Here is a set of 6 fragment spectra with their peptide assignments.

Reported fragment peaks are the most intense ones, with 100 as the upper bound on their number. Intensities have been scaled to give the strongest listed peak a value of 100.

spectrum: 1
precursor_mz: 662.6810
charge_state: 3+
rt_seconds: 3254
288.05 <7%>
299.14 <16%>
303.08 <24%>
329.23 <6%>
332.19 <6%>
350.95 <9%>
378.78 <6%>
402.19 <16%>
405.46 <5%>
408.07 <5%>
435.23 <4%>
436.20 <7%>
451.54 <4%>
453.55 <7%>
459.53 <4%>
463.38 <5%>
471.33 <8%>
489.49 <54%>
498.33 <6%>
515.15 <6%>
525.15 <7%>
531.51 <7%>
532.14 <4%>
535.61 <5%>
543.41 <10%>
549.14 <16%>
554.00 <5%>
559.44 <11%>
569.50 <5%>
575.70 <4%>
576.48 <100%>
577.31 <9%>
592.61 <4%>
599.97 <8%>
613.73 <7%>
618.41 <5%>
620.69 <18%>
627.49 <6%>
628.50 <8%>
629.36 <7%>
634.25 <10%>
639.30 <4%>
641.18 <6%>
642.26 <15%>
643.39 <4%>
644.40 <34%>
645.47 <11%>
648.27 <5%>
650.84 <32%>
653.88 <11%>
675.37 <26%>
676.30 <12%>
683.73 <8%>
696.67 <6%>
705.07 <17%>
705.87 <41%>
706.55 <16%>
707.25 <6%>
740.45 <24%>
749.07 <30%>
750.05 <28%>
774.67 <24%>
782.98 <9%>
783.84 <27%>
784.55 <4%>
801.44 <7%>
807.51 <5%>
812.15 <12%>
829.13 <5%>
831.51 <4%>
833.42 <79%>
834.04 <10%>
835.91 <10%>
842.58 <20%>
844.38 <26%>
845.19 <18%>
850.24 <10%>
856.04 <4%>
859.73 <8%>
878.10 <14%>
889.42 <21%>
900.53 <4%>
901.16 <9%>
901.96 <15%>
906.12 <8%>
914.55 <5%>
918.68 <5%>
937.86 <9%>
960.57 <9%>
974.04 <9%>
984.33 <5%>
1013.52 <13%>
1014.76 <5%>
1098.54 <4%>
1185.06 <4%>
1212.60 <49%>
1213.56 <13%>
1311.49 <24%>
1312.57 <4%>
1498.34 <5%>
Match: IANPGPGTEFLDVVSSVQR
Reliability: 0.99
Other contenders: nothing close
Modified residues: none
Termini: one end was not made by the enzyme
Fragment ions: {"b3": 299.14, "y2": 303.08, "y3": 402.19, "b5-H2O": 435.23, "y4-H2O": 471.33, "y4": 489.49, "b11++": 549.14, "y5": 576.48, "y5 isotope": 577.31, "y6": 675.37, "y6 isotope": 676.30, "b14++": 705.87, "b15-H2O++": 740.45, "b15++": 749.07, "y7": 774.67, "b16-H2O++": 783.84, "b17-H2O++": 833.42, "b17++": 842.58, "y16++": 844.38, "y8": 889.42, "b10": 984.33, "b12": 1212.60, "b12 isotope": 1213.56, "b13": 1311.49, "b13 isotope": 1312.57}

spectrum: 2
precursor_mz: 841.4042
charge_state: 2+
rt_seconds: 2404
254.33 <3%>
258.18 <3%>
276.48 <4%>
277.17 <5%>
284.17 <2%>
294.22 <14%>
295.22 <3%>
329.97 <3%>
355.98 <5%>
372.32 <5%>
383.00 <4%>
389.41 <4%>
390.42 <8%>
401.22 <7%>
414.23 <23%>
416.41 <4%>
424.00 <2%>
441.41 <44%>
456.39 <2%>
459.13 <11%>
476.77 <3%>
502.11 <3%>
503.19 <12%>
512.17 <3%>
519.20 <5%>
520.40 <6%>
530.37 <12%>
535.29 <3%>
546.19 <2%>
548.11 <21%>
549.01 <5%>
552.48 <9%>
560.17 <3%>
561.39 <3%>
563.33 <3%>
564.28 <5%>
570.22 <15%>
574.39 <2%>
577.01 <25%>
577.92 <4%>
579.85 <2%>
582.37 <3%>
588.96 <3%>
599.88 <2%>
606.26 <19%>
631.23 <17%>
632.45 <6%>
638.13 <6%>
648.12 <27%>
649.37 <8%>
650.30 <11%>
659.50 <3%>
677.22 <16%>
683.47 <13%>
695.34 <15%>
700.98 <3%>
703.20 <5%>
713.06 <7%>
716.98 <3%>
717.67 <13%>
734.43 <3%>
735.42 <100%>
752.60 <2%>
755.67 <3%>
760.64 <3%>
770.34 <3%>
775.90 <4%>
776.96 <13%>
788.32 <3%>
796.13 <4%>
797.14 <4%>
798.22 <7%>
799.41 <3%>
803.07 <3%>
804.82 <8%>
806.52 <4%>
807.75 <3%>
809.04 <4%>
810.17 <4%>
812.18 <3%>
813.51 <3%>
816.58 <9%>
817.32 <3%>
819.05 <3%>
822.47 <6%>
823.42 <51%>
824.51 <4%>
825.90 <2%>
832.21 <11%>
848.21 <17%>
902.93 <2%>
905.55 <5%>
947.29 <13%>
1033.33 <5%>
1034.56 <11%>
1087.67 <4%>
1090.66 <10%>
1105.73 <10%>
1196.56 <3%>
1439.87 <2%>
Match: C[+39.9949]VNGYAEAVPGSPLHK
Reliability: 0.85
Other contenders: something else, 0.15
Modified residues: cyclised carbamidomethylation on C1
Fragment ions: {"y2": 284.17, "b4": 414.23, "b5-NH3": 560.17, "y5-H2O": 563.33, "y5-NH3": 564.28, "b5": 577.01, "b5 isotope": 577.92, "b6-NH3": 631.23, "y6": 638.13, "b6": 648.12, "y7": 735.42, "b7": 776.96, "y8-NH3": 817.32, "precursor-H2O++": 832.21, "b8": 848.21, "y9": 905.55, "b9": 947.29, "y10": 1034.56, "y11": 1105.73}

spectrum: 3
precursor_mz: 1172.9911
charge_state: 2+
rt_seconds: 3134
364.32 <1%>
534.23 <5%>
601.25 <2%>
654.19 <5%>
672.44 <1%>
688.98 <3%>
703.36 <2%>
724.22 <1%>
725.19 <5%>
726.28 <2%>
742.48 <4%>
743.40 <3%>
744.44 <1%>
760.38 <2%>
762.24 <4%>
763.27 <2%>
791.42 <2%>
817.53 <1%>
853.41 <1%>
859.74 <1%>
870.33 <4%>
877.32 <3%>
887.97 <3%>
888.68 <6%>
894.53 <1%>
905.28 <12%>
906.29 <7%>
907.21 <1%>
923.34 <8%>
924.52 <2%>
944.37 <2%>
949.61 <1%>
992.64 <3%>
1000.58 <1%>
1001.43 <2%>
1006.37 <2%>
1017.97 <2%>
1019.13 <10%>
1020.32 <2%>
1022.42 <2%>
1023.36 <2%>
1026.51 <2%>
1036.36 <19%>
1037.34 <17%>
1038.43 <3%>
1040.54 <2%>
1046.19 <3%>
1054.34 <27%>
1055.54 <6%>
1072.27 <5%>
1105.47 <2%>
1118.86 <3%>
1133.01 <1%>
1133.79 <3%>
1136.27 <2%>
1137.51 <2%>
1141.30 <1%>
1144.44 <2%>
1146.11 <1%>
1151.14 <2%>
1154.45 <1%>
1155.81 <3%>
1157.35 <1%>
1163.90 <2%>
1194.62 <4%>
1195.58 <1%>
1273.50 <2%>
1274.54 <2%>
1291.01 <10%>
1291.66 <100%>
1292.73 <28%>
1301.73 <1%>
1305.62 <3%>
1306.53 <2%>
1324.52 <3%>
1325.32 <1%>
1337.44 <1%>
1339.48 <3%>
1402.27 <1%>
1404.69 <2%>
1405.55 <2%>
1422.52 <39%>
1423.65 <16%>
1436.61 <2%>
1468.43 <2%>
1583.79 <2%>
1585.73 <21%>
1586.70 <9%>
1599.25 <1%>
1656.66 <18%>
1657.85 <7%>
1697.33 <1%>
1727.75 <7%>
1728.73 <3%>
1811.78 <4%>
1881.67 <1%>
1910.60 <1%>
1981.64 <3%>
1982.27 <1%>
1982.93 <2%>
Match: SDGTNE[+14.0157]AAYMPGMEDLDGIGC[+57.0215]K
Reliability: 0.85
Other contenders: something else, 0.15
Modified residues: methylation on E6 and carbamidomethylation on C21
Fragment ions: {"y5": 534.23, "y7": 762.24, "y7 isotope": 763.27, "y8": 877.32, "b9-H2O": 905.28, "b9": 923.34, "b9 isotope": 924.52, "y9": 1006.37, "b10-H2O": 1036.36, "b10": 1054.34, "b10 isotope": 1055.54, "y11": 1194.62, "y11 isotope": 1195.58, "y12-H2O": 1273.50, "y12-NH3": 1274.54, "y12": 1291.66, "y12 isotope": 1292.73, "b13": 1339.48, "y13-H2O": 1404.69, "y13": 1422.52, "y13 isotope": 1423.65, "y14": 1585.73, "y14 isotope": 1586.70, "y15": 1656.66, "y15 isotope": 1657.85, "y16": 1727.75, "y16 isotope": 1728.73, "b17": 1811.78, "b19": 1981.64}

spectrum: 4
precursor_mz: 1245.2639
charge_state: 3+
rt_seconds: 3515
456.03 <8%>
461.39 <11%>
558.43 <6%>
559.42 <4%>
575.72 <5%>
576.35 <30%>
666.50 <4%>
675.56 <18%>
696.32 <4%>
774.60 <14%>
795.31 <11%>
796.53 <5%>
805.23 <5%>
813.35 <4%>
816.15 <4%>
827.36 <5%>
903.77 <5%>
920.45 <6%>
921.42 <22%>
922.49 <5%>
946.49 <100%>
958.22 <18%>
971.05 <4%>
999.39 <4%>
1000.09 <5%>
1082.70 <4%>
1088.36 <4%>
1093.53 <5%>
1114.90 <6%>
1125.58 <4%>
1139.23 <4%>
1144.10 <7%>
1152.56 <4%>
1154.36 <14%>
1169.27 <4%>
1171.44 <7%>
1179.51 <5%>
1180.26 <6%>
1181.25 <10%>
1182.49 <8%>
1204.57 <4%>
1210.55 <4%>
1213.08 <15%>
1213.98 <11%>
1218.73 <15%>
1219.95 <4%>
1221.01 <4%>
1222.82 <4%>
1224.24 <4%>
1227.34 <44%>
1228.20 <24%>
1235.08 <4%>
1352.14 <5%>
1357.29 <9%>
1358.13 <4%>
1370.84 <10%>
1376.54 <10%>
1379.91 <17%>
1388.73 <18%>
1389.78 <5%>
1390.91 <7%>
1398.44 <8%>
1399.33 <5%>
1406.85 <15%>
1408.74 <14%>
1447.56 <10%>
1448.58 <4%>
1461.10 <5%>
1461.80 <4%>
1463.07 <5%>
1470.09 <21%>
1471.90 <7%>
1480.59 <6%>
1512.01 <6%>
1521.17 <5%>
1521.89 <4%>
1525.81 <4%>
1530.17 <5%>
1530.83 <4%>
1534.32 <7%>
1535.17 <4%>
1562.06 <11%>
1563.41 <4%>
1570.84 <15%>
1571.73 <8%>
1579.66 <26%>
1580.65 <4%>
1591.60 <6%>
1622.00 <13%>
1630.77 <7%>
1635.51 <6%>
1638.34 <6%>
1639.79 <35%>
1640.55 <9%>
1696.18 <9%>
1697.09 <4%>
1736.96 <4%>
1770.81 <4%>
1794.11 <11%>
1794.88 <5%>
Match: NDILPLEYPYGTASTTGGSTSTVEGSDVFVVN[+0.9840]GQTR
Reliability: 0.90
Other contenders: NDILPLEYPYGTASTTGGSTSTVEGSDVFVVNGQ[+0.9840]TR, 0.05
Modified residues: deamidation on N32
Fragment ions for the first candidate: {"y4": 461.39, "y5-H2O": 558.43, "y5": 576.35, "b6": 666.50, "y6": 675.56, "y7": 774.60, "b7": 795.31, "y8": 921.42, "y8 isotope": 922.49, "y19++": 971.05, "y23++": 1144.10, "b10": 1218.73, "y11": 1222.82, "b12": 1376.54, "y28-H2O++": 1379.91, "y28++": 1388.73, "y13": 1408.74, "b13": 1447.56, "b13 isotope": 1448.58, "y29++": 1470.09, "b31-H2O++": 1570.84, "b31++": 1579.66, "y32++": 1639.79, "y33++ or y16": 1696.18, "b16": 1736.96, "b17": 1794.11}

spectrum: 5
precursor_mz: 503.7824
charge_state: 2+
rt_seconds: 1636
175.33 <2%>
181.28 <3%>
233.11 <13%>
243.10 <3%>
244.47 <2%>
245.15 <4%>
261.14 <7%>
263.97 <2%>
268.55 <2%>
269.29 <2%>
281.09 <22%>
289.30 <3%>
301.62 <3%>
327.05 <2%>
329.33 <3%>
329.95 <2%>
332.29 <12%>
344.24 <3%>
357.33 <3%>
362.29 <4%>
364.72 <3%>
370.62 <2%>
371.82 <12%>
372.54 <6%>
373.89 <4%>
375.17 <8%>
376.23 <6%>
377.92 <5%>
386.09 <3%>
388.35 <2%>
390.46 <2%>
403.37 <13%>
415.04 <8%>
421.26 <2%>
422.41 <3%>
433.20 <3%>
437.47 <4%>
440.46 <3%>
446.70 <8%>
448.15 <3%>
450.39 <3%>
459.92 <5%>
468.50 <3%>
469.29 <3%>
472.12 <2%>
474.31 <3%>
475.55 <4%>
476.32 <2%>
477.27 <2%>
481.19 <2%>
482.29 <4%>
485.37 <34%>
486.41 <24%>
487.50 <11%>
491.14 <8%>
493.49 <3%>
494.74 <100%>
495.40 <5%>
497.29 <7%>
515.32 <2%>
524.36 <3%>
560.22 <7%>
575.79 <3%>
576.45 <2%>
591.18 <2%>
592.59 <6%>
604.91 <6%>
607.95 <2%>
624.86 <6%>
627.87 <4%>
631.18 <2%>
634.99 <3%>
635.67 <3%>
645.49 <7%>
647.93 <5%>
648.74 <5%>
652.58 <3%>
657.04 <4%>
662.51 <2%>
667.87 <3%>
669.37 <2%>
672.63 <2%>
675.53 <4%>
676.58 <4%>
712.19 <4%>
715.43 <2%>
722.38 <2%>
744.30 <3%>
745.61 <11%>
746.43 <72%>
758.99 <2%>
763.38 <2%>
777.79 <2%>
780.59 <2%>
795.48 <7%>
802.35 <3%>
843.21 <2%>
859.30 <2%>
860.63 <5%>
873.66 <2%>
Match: FITE[+14.0157]VAANK
Reliability: 0.85
Other contenders: something else, 0.15
Modified residues: methylation on E4
Fragment ions: {"a2": 233.11, "y3": 332.29, "b3-H2O": 344.24, "b3": 362.29, "y4": 403.37, "y5-NH3": 485.37, "precursor-H2O++": 494.74, "y7": 746.43}

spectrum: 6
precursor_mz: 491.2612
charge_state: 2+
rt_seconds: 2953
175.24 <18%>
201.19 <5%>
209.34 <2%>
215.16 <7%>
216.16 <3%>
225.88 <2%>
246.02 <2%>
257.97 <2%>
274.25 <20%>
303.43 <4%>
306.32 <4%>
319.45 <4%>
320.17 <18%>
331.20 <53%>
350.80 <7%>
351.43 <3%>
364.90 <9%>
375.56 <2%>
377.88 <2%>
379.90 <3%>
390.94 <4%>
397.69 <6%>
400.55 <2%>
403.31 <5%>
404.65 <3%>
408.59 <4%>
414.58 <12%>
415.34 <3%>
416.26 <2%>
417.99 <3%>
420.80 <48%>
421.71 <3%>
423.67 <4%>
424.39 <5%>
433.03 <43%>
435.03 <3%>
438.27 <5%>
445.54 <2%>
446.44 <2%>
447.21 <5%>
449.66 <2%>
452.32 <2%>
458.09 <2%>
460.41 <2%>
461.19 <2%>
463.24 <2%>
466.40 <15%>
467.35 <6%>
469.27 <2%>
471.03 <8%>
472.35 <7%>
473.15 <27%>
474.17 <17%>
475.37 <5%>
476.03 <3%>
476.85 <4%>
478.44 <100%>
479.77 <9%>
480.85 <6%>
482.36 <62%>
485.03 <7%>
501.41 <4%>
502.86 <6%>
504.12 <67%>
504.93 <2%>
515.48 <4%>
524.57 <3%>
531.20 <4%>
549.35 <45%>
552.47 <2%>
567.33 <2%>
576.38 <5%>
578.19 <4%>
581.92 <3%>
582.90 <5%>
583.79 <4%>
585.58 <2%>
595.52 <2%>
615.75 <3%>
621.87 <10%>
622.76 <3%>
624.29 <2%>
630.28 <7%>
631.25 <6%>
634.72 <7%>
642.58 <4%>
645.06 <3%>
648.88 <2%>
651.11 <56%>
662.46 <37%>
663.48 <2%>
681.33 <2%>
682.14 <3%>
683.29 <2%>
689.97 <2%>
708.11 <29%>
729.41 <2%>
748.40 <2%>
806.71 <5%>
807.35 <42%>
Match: [+27.9949]-YQLAFGVR
Reliability: 0.90
Other contenders: nothing close
Modified residues: formylation on the N-terminus
Fragment ions: {"y1": 175.24, "y2": 274.25, "b2": 320.17, "y3": 331.20, "b3": 433.03, "y4": 478.44, "precursor-H2O++": 482.36, "b4": 504.12, "b4 isotope": 504.93, "y5": 549.35, "b5": 651.11, "y6": 662.46, "y6 isotope": 663.48, "b6": 708.11, "b7": 807.35}

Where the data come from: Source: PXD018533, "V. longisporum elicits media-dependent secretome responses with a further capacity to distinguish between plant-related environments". The sample material stems from Verticillium longisporum. Experimental condition: strain: Vl43; material: culture supernatant (exoproteome); medium: simulated xylem medium; time: 4 days in test medium after 4 days pre-culture. The digestion used trypsin. The peptide ions were fragmented by CID; the mass spectrometer was LTQ Orbitrap Velos. MS2 resolution: low (0.5 m/z tolerance).